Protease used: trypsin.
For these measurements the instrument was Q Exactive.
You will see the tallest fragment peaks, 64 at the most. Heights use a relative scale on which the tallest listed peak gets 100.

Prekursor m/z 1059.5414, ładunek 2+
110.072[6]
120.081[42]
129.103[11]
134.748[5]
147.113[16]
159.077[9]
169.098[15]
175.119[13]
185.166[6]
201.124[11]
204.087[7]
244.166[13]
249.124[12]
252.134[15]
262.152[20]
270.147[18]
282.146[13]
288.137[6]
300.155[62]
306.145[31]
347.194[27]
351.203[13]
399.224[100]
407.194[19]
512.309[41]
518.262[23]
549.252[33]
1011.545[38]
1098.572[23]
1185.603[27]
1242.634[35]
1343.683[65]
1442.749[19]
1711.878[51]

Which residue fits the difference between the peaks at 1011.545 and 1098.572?
A difference of 87.027 is observed; it matches serine (S), residue mass 87.032.

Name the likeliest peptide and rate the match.
SAFTPATVTGSSPSPVLGQGEK (very high)

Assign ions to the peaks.
  120.081 imm(F)
  129.103 y1-H2O
  147.113 y1
  159.077 b2
  169.098 internal-PA
  201.124 internal-TV
  249.124 internal-FT
  252.134 internal-TPA-H2O
  270.147 internal-TPA
  282.146 internal-PSP
  288.137 b3-H2O
  306.145 b3
  407.194 b4
  518.262 y5
  1011.545 y10
  1098.572 y11
  1185.603 y12
  1242.634 y13
  1343.683 y14
  1442.749 y15
  1711.878 y18

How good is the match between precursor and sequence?
Expected m/z 1059.5393; deviation +2.0 ppm.

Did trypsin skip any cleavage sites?
Missed cleavages: none.

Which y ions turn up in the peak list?
y1, y5, y10, y11, y12, y13, y14, y15 and y18.

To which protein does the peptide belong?
Intersectin-1 (ITSN1, A0A8V0YF29), residues 861 to 882.